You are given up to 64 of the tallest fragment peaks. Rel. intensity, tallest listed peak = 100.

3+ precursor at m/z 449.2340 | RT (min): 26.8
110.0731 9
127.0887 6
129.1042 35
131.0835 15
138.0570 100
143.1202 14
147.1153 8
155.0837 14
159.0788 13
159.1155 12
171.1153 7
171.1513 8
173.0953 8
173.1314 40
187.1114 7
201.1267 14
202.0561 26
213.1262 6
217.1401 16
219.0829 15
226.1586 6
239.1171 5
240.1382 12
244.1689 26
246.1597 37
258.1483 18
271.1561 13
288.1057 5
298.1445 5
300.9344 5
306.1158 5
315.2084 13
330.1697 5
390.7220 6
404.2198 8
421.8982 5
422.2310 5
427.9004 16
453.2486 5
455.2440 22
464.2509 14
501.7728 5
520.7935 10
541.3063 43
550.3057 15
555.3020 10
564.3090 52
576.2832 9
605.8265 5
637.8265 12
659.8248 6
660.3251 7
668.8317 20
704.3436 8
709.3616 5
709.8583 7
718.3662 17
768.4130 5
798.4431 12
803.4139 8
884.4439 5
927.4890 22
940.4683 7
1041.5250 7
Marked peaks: [(129.1042, "y_1-H2O+"), (147.1153, "y_1+"), (155.0837, "b_2-CH4SO+"), (219.0829, "b_2+"), (226.1586, "y_2-H2O+"), (244.1689, "y_2+"), (271.1561, "y_5++"), (288.1057, "b_3-H2O+"), (298.1445, "int PEA"), (306.1158, "b_3+"), (315.2084, "y_3+"), (330.1697, "int SIE"), (390.7220, "y_7-H2O++"), (427.9004, "precursor-CH4SO+++"), (455.2440, "y_8-H2O++"), (464.2509, "y_8++"), (520.7935, "y_9++"), (541.3063, "y_5+"), (555.3020, "y_10-H2O++"), (564.3090, "y_10++"), (605.8265, "y_11-CH4SO++"), (637.8265, "y_11++"), (798.4431, "y_7+"), (927.4890, "y_8+")]
Assignment: AM[Oxidation]SIEEKPEAPK
Confidence: 0.99
Modifications: oxidation on M2 | Formula: C57H96N14O21S | Theoretical neutral mass: 1344.6595 Da | Intensity explained: 42% | Stretches of unproven order: E6-K7, P8-E9

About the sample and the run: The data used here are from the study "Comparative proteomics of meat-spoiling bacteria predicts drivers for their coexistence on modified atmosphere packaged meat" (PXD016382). The sample: material: bacterial cells; medium: meat simulation medium; time: exponential growth phase. Enzyme: trypsin. Fragment spectra were generated by HCD and measured on Q Exactive HF-X.